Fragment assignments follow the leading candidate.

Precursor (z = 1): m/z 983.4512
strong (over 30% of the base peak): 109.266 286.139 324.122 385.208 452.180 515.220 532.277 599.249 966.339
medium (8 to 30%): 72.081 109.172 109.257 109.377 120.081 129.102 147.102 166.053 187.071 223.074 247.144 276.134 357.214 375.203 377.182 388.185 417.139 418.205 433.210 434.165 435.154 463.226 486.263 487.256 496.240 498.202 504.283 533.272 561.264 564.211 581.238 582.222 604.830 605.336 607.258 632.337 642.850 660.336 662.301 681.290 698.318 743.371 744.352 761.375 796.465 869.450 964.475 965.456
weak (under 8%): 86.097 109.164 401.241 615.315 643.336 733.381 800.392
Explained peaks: {"y1 +M(ox)": 166.05, "y2 +G": 223.07, "y3 +T": 324.12, "y4 +Q": 452.18, "y5 +F": 599.25, "y6 +V": 698.32, "b2 +GE": 187.07, "b3 +V": 286.14, "b4 +V": 385.21, "b5 +F": 532.28, "b6 +Q": 660.34, "y4-CH4SO": 388.19, "y4-NH3": 435.15, "y5-H2O": 581.24, "y5-NH3": 582.22, "y6-NH3": 681.29, "b7-H2O": 743.37, "b7-NH3": 744.35, "b8-H2O": 800.39, "a4": 357.21, "a5": 504.28, "a6": 632.34, "internal VF": 247.14, "internal FQ": 276.13, "internal VFQ": 375.20, "internal FQT": 377.18, "V immonium": 72.08, "F immonium": 120.08}
Proposed sequence: GEVVFQTGM(ox)
Match confidence: 0.99
Calculated monoisotopic mass: 982.4430 Da | Explained intensity: 51% | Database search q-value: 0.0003 | Protein: Multifunctional protein CAD (CAD, P27708) | Location: 25-33 | Species: Homo sapiens | Order taken from the database: G1-E2

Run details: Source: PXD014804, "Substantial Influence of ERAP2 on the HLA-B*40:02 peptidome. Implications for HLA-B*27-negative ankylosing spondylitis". Sampled organism(s): Homo sapiens. The sample: strain: HMy2.C1R transfected with HLA-B*40:02; material: B lymphoblastoid cells; extract: HLA class I-bound peptides (W6/32 immunoaffinity, acid elution). Sample preparation did not include digestion with a protease. Acquisition details: instrument Q Exactive, fragmentation HCD.